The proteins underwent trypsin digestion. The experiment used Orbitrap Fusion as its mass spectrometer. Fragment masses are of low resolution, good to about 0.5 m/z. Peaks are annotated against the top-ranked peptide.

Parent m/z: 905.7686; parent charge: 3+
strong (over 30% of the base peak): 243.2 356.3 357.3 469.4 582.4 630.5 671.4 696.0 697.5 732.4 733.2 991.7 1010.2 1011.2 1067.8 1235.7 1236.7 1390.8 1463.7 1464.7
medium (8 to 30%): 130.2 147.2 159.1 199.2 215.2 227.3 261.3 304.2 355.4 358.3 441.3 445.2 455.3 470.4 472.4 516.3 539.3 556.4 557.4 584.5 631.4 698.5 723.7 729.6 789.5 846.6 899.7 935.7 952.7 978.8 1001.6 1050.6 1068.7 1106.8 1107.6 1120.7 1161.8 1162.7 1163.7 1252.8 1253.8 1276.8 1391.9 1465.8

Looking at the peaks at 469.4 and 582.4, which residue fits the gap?
Taking the difference yields 113.0, in agreement with leucine or isoleucine (L/I), residue mass 113.1.

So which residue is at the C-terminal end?
That is lysine (K).

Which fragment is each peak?
147.2: y1
472.4: y4
630.5: y6
729.6: y7
991.7: y9
1235.7: y11
1463.7: y13
732.4: y13^2
1010.2: y18^2
1067.8: y19^2
243.2: b2
356.3: b3
469.4: b4
582.4: b5
697.5: b6
1252.8: b11
130.2: y1-NH3
455.3: y4-NH3
215.2: a2
789.5: y14^2 or b14-H2O^2
952.7: b9 or y17-H2O^2
1120.7: y10 or b10-H2O
159.1: Imm-W
470.4: b4 isotope
631.4: y6 isotope
698.5: b6 isotope
1236.7: y11 isotope
1253.8: b11 isotope
1464.7: y13 isotope

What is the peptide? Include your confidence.
IELLIDPGTWNPMDEDM(ox)VSADPIK (firm, 98%)

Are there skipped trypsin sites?
Zero.

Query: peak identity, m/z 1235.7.
At m/z 1235.7 the ion is y11, which denotes the last 11 residues (DEDMVSADPIK), charge 1+.

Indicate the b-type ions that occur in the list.
b2, b3, b4, b5, b6 and b11.

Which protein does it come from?
Acetyl-coenzyme A carboxylase carboxyl transferase subunit beta, chloroplastic (accD, P56765), residues 262 to 285.